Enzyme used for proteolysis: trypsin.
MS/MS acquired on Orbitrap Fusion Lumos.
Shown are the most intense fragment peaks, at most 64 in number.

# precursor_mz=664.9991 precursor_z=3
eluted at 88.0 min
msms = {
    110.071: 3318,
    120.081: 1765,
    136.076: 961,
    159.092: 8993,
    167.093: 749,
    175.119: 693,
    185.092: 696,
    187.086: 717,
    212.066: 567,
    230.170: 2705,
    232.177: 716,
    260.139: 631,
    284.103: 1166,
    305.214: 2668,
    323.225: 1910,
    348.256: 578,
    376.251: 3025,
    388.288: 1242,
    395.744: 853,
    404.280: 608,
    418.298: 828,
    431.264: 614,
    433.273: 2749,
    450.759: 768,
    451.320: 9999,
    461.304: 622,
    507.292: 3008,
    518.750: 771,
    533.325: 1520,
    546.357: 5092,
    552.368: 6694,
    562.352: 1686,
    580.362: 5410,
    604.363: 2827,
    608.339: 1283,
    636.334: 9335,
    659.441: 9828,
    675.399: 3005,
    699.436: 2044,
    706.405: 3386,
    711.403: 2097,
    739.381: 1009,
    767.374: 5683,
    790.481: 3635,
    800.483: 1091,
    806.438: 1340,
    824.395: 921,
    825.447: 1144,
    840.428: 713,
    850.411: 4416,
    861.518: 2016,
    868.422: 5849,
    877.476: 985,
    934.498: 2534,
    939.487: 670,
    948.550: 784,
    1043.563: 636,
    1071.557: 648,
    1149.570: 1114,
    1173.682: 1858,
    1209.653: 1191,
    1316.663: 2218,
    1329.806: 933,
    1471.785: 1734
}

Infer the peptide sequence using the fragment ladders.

The uncharged mass of the precursor at m/z 664.9991 (3+) is 1991.975 Da.

y series, reading in from the C-terminus, initial value water plus a proton (19.018):
y1 451.320: +432.302 = K(+304.21)
y2 580.362: +129.042 = E
y3 711.403: +131.041 = M
y4 825.447: +114.044 = N
y5 939.487: +114.040 = N
From the final y ion to the whole peptide (MH+): 1053.50 = a gap that this step does not resolve

Here is the b series, read from the N-terminus and starting from a proton (1.007):
b1 376.251: +375.244 = A with the terminal +304.21
b2 507.292: +131.041 = M
b3 636.334: +129.042 = E
b4 767.374: +131.040 = M
b5 868.422: +101.048 = T

Joining the ladders at b 868.422 and y 939.487: 186.08 = W

The peptide that matches is [+304.2071]-AMEMTWNNMEK[+304.2071], with a calculated mass of 1991.976 Da.

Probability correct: 99%
Peaks accounted for:
451.320  y1
580.362  y2
711.403  y3
825.447  y4
939.487  y5
376.251  b1
507.292  b2
636.334  b3
767.374  b4
868.422  b5
562.352  y2-18
850.411  b5-18
348.256  a1
608.339  a3
739.381  a4
840.428  a5
159.092  imm(W)
305.214  tag ion
Another precursor seems to contribute: [+304.2071]-QILMASGSTTFTK[+304.2071], 3+, precursor 665.05. Ions: b2 546.357, y2 552.368, b3 659.441, y3 699.436, b4 790.481, y4 800.483, b5 861.518, b6 948.550